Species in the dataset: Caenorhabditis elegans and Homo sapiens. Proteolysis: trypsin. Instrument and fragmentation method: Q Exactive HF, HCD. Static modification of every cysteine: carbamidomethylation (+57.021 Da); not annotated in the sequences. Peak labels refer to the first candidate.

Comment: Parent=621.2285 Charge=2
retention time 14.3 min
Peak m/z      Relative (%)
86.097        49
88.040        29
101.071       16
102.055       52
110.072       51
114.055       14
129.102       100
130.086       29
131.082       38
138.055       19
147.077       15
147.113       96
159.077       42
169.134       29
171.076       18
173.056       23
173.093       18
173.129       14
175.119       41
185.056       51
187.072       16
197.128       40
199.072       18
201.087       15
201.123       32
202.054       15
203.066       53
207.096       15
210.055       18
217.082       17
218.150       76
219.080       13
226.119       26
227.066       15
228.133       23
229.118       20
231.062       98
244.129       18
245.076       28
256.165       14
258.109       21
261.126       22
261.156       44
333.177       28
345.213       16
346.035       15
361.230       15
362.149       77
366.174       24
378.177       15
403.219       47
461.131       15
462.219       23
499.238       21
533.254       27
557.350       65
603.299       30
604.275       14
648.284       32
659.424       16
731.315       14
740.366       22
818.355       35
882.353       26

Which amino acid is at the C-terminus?
The residue is lysine (K).

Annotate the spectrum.
88.040 [a1], 102.055 [imm. E], 129.102 [y1-H2O], 130.086 [y1-NH3], 147.113 [y1], 201.123 [y2-NH3], 203.066 [a2], 218.150 [y2], 231.062 [b2], 333.177 [y3], 462.219 [y4], 533.254 [y5], 648.284 [y6], 818.355 [y8-CH4SO], 882.353 [y8]

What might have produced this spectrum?
DDESM(ox)DAEDAK (almost certain, 99%)